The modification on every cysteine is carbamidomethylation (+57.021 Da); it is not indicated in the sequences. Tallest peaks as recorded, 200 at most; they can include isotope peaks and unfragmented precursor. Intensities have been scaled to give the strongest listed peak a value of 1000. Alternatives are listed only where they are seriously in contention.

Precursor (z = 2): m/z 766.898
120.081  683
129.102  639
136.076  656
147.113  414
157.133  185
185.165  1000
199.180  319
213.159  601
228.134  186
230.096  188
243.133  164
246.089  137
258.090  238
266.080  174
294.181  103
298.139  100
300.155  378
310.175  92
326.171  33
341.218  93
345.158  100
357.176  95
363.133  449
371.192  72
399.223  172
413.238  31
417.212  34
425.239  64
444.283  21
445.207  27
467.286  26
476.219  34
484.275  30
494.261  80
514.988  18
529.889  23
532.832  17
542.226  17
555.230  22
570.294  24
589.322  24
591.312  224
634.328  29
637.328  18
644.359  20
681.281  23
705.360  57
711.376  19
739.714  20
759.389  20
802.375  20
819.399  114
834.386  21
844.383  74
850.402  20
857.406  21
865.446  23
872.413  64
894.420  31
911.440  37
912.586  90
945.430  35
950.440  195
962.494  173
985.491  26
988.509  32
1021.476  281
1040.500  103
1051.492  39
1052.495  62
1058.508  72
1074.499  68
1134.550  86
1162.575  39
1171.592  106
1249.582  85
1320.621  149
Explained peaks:
185.17 → a2
120.08 → immonium F
129.10 → y1-H2O
213.16 → b2
147.11 → y1
300.16 → int. LAD
1021.48 → y9
591.31 → y5
950.44 → y8
399.22 → b4
1320.62 → y12
246.09 → int. MN
819.40 → y7
294.18 → y2
298.14 → int. PEA
1134.55 → y10
1249.58 → y11
494.26 → y4
371.19 → int. ADLA
705.36 → y6
413.24 → int. LADL
445.21 → int. PEAF
802.38 → y7-NH3
Interpretation: VLADLAMNNPEAFK (prob. 0.90)
Molecular formula: C68H109N17O21S | Theoretical neutral mass: 1531.7705 Da | Matched intensity: 55% | Bonds covered: 11 of 13 | Order not shown by the fragments: V1-L2, E11-A12

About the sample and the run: The proteins were cleaved with trypsin. The instrument in this experiment was Q Exactive HF.